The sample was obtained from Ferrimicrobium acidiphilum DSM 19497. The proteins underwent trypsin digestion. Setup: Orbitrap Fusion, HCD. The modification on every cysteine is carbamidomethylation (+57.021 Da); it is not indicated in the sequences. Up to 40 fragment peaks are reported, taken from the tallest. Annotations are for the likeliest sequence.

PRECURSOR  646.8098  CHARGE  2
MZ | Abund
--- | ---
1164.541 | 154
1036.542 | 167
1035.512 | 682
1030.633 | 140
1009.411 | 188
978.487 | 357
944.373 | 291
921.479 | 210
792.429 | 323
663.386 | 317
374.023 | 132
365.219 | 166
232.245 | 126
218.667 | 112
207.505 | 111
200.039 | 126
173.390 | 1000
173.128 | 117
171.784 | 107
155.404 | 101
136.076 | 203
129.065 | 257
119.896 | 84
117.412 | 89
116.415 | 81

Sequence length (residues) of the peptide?
Its length is 13 residues.

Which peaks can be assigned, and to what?
* 129.065 = b(2)+
* 365.219 = y(3)+
* 663.386 = y(6)+
* 792.429 = y(7)+
* 921.479 = y(8)+
* 978.487 = y(9)+
* 1035.512 = y(10)+
* 1164.541 = y(11)+

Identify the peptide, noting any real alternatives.
GAEGGEEANLFAK
Confidence: 99%

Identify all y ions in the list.
y3, y6, y7, y8, y9, y10 and y11.

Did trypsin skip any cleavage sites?
Missed cleavages: none.

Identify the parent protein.
Peptide chain release factor 1 (prfA, A0A0D8FWB2), residues 116 to 128.

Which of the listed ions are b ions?
b2.